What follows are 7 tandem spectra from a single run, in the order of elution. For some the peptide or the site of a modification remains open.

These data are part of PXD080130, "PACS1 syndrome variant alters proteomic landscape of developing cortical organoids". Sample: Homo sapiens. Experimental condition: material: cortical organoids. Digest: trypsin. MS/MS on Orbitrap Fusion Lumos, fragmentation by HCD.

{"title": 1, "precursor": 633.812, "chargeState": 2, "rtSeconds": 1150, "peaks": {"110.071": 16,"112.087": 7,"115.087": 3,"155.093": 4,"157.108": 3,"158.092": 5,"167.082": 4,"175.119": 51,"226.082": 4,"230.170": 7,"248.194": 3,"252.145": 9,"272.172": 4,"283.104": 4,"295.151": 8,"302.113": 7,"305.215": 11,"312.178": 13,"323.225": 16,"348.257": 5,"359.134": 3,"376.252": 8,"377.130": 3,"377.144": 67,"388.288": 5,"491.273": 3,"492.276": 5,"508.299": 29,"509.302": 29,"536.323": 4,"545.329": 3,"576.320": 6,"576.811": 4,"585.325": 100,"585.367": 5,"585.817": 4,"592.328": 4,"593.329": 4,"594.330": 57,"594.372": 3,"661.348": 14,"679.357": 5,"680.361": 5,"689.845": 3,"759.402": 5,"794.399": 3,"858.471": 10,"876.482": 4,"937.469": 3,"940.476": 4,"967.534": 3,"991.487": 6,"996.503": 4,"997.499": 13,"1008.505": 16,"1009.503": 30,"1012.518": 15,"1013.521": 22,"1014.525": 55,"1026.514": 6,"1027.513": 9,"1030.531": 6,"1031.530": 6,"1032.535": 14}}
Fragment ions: 175.12 [y1] | 312.18 [y2] | 508.30 [y4] | 376.25 [b1] | 592.33 [b3] | 157.11 [y1-18] | 158.09 [y1-17] | 295.15 [y2-17] | 491.27 [y4-17] | 661.35 [b4-98] | 348.26 [a1] | 110.07 [H immonium] | 112.09 [R-17 immonium] | 305.22 [cleaved tag]
Leading candidate: (tmtpro)-ASES(ph)PVHR
Confidence in the match: 0.98
Intensity explained: 23%
Protein match: Polyisoprenoid diphosphate/phosphate phosphohydrolase PLPP6 (PLPP6, Q8IY26)
Precursor neutral mass: 1265.609 Da

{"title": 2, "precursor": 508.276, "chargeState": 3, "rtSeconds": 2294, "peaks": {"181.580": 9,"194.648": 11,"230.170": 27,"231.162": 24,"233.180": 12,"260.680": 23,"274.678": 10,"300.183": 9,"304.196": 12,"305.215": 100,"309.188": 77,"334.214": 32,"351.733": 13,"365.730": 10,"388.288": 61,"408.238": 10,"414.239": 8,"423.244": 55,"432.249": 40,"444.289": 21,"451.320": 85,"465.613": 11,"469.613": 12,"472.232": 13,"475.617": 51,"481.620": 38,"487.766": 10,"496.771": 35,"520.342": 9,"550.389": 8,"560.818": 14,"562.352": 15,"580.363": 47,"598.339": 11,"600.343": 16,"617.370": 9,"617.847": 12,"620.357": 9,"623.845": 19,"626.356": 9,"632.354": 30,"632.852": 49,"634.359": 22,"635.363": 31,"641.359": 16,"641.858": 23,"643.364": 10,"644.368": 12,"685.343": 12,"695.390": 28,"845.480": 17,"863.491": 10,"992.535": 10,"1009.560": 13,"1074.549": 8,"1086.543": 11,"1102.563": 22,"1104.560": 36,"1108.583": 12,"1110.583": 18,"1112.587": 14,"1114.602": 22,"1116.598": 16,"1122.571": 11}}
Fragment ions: 451.32 [y1] | 580.36 [y2] | 695.39 [y3] | 231.16 [b1^2] | 274.68 [b2^2] | 472.23 [b5^2] | 562.35 [y2-18] | 617.37 [b3-98] | 309.19 [b3-98^2] | 365.73 [b4-98^2] | 845.48 [b5-98] | 423.24 [b5-98^2] | 487.77 [b6-98^2] | 475.62 [prec-98^3] | 305.22 [cleaved tag]
Leading candidate: (tmtpro)-RSS(ph)LDEK(tmtpro)
Confidence in the match: 0.90
Competing matches: (tmtpro)-RS(ph)SLDEK(tmtpro) 0.05
Intensity explained: 38%
Protein match: Arginine and glutamate-rich protein 1 (ARGLU1, Q9NWB6)
Precursor neutral mass: 1521.806 Da

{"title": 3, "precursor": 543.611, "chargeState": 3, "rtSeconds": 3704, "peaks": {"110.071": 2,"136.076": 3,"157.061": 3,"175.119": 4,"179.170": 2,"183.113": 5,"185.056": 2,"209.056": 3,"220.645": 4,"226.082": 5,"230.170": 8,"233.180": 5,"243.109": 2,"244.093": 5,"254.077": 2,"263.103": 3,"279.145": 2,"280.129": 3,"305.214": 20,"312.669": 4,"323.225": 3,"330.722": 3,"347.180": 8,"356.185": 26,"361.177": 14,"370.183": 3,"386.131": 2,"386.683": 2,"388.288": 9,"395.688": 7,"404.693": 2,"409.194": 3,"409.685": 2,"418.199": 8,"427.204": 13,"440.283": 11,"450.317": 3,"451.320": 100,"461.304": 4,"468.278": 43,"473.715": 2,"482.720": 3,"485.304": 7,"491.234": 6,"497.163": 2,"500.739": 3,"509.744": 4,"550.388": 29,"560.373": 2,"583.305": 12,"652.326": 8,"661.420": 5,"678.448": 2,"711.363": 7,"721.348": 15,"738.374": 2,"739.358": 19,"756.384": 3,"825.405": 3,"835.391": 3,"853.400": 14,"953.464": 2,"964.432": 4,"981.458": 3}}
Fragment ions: 451.32 [y1] | 550.39 [y2] | 678.45 [y3] | 468.28 [b1] | 583.31 [b2] | 661.42 [y3-17] | 652.33 [b3-98] | 739.36 [b4-98] | 853.40 [b5-98] | 981.46 [b6-98] | 440.28 [a1] | 243.11 [NQ internal] | 136.08 [Y immonium] | 305.21 [cleaved tag]
Leading candidate: (tmtpro)-YDS(ph)SNQVK(tmtpro)
Confidence in the match: 0.75
Competing matches: (tmtpro)-YDSS(ph)NQVK(tmtpro) 0.25
Protein match: Methyl-CpG-binding domain protein 3 (MBD3, O95983)
Precursor neutral mass: 1627.811 Da

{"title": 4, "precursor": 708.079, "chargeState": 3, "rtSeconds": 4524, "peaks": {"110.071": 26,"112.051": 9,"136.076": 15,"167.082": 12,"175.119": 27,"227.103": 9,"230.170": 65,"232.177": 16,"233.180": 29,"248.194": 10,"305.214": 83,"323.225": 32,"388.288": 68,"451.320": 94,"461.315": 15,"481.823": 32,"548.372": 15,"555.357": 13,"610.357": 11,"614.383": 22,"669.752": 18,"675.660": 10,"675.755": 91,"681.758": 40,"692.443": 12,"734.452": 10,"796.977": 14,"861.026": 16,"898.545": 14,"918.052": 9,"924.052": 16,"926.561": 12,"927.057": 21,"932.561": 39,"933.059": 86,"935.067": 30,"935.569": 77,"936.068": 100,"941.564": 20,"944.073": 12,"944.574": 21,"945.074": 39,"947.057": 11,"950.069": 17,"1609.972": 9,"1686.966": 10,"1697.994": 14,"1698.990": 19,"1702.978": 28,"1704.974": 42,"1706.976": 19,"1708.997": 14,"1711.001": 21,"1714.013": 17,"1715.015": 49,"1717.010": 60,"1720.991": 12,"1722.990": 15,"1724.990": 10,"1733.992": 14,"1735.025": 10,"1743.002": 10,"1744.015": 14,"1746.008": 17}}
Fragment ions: 451.32 [y1] | 614.38 [y2] | 461.32 [b1] | 481.82 [b3-98^2] | 555.36 [b4-98^2] | 136.08 [Y immonium] | 305.21 [cleaved tag]
Leading candidate: (tmtpro)-RK(tmtpro)S(ph)FTSLYK(tmtpro)
Confidence in the match: 0.90
Intensity explained: 16%
Protein match: Centrosomal protein of 170 kDa (CEP170, Q5SW79)
Precursor neutral mass: 2121.215 Da

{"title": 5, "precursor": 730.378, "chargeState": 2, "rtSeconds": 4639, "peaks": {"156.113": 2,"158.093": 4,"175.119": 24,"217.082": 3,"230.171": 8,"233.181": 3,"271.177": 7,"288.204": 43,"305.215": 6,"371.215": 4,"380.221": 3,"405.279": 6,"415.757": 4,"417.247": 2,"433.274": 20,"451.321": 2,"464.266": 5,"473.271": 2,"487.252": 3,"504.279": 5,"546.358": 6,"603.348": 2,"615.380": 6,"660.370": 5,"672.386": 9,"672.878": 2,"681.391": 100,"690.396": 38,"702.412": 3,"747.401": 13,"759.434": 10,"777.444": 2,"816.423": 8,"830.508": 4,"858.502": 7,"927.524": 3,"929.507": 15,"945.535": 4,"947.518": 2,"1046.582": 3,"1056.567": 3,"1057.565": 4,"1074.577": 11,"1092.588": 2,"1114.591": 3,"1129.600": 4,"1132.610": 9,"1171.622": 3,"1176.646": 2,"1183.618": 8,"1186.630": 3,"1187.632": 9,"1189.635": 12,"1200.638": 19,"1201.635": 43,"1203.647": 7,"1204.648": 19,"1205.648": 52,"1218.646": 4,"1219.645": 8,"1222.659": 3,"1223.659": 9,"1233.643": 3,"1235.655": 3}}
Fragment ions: 175.12 [y1] | 288.20 [y2] | 417.25 [y3] | 504.28 [y4] | 603.35 [y5] | 660.37 [y6] | 747.40 [y7] | 433.27 [b1] | 546.36 [b2] | 158.09 [y1-17] | 271.18 [y2-17] | 487.25 [y4-17] | 816.42 [y8-98] | 929.51 [y9-98] | 615.38 [b3-98] | 702.41 [b4-98] | 759.43 [b5-98] | 858.50 [b6-98] | 945.54 [b7-98] | 1074.58 [b8-98] | 405.28 [a1] | 681.39 [prec-98^2] | 217.08 [SE internal] | 305.22 [cleaved tag]
Leading candidate: (tmtpro)-QLS(ph)SGVSEIR
Confidence in the match: 0.99
Intensity explained: 49%
Protein match: Heat shock protein beta-1 (HSPB1, P04792)
Precursor neutral mass: 1458.741 Da

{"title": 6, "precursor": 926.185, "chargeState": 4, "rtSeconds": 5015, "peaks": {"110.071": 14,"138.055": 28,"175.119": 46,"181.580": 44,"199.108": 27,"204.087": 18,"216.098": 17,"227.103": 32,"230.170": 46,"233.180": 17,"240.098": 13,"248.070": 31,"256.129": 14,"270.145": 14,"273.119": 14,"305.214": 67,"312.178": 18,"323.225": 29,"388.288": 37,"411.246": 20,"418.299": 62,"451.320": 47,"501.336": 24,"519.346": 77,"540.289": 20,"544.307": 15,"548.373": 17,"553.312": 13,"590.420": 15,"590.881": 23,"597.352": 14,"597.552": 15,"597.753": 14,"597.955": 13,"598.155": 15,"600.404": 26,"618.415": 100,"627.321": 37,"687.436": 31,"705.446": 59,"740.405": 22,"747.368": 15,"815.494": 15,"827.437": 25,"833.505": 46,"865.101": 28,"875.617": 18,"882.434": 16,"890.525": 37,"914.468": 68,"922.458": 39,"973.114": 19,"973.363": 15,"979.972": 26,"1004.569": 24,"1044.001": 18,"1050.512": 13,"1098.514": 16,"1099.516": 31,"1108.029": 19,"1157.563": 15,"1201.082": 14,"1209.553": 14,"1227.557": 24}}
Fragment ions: 175.12 [y1] | 312.18 [y2] | 411.25 [y3] | 540.29 [y4] | 627.32 [y5] | 740.41 [y6] | 827.44 [y7] | 914.47 [y8] | 418.30 [b1] | 519.35 [b2] | 618.42 [b3] | 705.45 [b4] | 833.51 [b5] | 890.53 [b6] | 1004.57 [b7] | 1098.51 [y10-98] | 1227.56 [y11-98] | 501.34 [b2-18] | 600.40 [b3-18] | 687.44 [b4-18] | 815.49 [b5-18] | 590.42 [a3] | 216.10 [SQ internal] | 273.12 [SQG internal] | 110.07 [H immonium] | 305.21 [cleaved tag]
Leading candidate: (tmtpro)-LTVSQGNTS(ph)VQQDK(tmtpro)SDES(ph)DSSLSEVHR
Confidence in the match: 0.40
Competing matches: (tmtpro)-LTVSQGNTSVQQDK(tmtpro)S(ph)DES(ph)DSSLSEVHR 0.35; (tmtpro)-LTVSQGNT(ph)SVQQDK(tmtpro)SDES(ph)DSSLSEVHR 0.20
Protein match: Kinesin-like protein KIF21A (KIF21A, Q7Z4S6)
Precursor neutral mass: 3700.711 Da

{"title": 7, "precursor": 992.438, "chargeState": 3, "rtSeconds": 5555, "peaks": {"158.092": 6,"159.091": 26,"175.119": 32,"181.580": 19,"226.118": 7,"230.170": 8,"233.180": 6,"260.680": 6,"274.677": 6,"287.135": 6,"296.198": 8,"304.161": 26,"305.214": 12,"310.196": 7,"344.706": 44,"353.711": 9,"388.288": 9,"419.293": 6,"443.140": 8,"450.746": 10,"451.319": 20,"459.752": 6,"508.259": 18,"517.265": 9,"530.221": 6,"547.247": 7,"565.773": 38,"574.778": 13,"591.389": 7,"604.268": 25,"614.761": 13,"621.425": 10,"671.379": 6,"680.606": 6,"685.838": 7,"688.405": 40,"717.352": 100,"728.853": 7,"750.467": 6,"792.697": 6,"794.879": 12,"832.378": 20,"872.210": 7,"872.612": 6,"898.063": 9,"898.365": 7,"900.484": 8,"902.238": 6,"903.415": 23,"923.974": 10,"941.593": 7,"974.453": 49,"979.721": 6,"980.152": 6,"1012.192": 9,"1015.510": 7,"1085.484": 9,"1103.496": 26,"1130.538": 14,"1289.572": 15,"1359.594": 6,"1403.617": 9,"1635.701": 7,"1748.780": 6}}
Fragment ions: 175.12 [y1] | 304.16 [y2] | 547.25 [y4] | 604.27 [y5] | 717.35 [y6] | 832.38 [y7] | 903.42 [y8] | 974.45 [y9] | 1103.50 [y10] | 1289.57 [y11] | 1403.62 [y12] | 274.68 [b2^2] | 310.20 [b3^2] | 614.76 [b8^2] | 158.09 [y1-17] | 287.14 [y2-17] | 530.22 [y4-17] | 1085.48 [y10-18] | 688.41 [b4-98] | 344.71 [b4-98^2] | 900.48 [b6-98] | 450.75 [b6-98^2] | 1015.51 [b7-98] | 508.26 [b7-98^2] | 1130.54 [b8-98] | 565.77 [b8-98^2] | 794.88 [b13-98^2] | 591.39 [a3] | 443.14 [PDDD internal] | 159.09 [W immonium] | 305.21 [cleaved tag]
Leading candidate: (tmtpro)-RSAS(ph)PDDDLGSSNWEAADLGNEER
Confidence in the match: 0.99
Intensity explained: 70%
Protein match: Small acidic protein (SMAP, O00193)
Precursor neutral mass: 2974.292 Da